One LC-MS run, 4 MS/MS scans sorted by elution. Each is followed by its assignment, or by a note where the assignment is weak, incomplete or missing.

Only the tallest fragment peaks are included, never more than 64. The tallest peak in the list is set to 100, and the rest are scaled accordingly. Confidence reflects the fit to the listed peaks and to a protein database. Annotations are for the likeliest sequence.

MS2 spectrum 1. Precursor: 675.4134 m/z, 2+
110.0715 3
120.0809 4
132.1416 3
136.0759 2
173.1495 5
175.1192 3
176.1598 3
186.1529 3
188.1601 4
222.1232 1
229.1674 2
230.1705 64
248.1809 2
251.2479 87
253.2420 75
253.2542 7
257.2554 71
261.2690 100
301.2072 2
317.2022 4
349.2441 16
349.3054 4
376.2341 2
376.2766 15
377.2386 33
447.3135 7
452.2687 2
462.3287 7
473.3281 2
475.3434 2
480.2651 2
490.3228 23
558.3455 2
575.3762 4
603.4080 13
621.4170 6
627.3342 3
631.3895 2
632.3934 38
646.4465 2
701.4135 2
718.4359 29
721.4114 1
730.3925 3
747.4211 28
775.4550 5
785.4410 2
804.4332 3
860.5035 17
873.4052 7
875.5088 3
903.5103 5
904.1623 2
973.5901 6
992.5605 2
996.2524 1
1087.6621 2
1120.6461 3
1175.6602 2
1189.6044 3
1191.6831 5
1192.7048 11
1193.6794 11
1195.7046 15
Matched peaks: nothing assigned
What it could be: no confident match

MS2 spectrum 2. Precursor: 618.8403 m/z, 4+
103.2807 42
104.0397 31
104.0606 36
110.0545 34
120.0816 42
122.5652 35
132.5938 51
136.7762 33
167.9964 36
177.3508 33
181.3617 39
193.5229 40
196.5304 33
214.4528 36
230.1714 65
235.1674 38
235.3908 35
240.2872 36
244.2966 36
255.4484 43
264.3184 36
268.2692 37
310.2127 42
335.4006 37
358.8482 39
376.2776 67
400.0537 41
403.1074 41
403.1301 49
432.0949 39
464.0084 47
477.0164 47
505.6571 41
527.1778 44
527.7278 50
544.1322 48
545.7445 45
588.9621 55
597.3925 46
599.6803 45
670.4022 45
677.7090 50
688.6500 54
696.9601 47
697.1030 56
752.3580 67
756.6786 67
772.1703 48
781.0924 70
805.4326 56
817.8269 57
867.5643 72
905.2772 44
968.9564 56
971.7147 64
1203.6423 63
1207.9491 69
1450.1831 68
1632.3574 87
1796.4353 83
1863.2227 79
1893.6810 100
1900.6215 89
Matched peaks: nothing assigned
What it could be: unknown

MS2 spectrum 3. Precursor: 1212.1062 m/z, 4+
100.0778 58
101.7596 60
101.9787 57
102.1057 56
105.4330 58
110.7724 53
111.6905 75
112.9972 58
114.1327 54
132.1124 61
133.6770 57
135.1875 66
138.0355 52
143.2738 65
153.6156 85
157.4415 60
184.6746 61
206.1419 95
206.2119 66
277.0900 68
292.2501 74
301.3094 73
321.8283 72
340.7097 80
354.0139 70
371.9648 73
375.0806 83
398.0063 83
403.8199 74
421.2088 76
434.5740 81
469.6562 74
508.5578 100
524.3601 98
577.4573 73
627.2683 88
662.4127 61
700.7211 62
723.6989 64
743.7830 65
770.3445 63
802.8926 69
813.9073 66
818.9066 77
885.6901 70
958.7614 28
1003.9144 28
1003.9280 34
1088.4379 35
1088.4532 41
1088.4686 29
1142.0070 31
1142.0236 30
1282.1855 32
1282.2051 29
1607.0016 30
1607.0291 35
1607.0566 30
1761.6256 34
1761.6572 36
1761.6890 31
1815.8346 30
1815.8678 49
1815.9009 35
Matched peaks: nothing assigned
What it could be: not identified

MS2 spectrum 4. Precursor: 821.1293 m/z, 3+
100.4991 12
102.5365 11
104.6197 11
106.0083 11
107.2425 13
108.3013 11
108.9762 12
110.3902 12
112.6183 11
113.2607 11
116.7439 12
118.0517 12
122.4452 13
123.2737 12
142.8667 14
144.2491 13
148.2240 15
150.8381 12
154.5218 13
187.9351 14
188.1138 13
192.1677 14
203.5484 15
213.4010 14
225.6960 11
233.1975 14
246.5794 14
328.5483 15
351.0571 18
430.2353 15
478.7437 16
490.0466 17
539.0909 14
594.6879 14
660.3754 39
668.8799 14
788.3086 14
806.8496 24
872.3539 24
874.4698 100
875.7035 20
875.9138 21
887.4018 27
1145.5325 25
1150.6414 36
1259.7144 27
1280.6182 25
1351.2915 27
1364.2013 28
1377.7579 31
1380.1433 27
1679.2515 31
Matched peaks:
1150.6414 → y10
1377.7579 → y13 +GGL
660.3754 → b4
874.4698 → b6 +VD
What it could be:
#1 [TMT6plex]-TLESVDPIGGLTTFDILTAIR 0.60
#2 another sequence or form 0.40

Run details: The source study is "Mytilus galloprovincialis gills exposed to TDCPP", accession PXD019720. This sample is of Mytilus galloprovincialis origin. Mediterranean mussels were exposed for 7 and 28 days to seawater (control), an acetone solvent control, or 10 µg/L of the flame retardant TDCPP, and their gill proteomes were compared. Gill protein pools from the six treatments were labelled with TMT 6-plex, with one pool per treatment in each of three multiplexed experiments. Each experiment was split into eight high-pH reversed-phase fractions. The sample: run type: fraction series; material: gills; mixed conditions: control, solvent control (acetone) and TDCPP 10 µg/L at 7 and 28 days; extract: high pH reversed-phase peptide fraction; fraction: fraction 6. The protease here was trypsin. Mass spectrometer used: LTQ Orbitrap Elite.